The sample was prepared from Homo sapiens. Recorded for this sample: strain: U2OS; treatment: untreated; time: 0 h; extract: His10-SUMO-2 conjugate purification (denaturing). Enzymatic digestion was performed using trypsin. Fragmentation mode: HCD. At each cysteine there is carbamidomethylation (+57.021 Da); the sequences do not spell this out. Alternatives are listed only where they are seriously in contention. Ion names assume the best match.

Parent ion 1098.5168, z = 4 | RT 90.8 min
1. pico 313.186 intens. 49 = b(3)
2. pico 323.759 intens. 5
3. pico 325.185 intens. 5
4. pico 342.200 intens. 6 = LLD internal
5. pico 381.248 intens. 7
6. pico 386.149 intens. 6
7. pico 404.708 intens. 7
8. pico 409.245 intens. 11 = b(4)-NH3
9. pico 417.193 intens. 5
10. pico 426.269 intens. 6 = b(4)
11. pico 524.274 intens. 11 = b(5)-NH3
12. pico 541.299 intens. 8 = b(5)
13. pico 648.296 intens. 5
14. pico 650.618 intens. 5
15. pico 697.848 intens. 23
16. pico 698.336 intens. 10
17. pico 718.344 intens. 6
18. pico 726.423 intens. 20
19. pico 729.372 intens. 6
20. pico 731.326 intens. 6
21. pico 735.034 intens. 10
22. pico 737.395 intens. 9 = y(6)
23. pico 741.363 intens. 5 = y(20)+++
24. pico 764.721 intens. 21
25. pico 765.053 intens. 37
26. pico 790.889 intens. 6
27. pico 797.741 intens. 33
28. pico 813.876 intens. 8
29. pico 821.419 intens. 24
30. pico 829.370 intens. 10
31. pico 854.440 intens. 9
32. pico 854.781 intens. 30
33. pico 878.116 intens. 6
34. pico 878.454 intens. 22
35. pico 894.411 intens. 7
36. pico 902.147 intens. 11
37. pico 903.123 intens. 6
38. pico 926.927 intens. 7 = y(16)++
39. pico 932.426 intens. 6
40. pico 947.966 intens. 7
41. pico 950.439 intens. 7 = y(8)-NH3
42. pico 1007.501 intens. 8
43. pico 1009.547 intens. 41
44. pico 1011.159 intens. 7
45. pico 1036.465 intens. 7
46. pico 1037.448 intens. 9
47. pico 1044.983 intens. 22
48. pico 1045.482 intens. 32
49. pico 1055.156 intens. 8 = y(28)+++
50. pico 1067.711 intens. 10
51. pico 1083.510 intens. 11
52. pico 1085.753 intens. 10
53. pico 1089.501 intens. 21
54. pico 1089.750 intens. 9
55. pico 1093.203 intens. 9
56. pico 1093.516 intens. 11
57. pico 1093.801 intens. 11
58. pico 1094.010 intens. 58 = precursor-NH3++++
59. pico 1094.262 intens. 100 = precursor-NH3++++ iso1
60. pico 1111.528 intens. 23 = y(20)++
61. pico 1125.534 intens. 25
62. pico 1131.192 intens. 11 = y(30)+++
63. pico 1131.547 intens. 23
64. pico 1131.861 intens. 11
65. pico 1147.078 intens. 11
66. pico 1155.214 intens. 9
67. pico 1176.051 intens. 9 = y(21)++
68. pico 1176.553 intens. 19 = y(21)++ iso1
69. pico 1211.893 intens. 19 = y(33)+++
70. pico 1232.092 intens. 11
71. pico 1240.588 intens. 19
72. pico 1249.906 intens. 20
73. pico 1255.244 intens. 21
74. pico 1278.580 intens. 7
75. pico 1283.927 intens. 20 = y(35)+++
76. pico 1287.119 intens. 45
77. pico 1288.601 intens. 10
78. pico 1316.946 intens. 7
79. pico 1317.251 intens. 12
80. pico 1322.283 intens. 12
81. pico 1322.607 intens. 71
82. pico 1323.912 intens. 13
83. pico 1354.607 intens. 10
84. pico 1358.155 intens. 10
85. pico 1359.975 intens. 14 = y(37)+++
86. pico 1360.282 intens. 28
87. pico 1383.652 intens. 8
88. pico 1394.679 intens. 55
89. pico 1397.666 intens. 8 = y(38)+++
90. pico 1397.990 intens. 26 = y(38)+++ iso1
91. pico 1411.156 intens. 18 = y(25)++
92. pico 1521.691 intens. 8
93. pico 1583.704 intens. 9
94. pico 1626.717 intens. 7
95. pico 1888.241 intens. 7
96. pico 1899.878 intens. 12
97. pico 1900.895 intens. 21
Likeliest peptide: QALLDSEGNADIDQVDNLQEGPSKPVHSSTNYDDAMQFLK at M+1
Chance of being right: 0.90
Modified residues: none; Theoretical neutral mass: 4389.0343 Da; From protein: Zinc finger protein 148 (ZNF148, Q9UQR1); Neutral mass: 4390.038 Da (M+1 peak)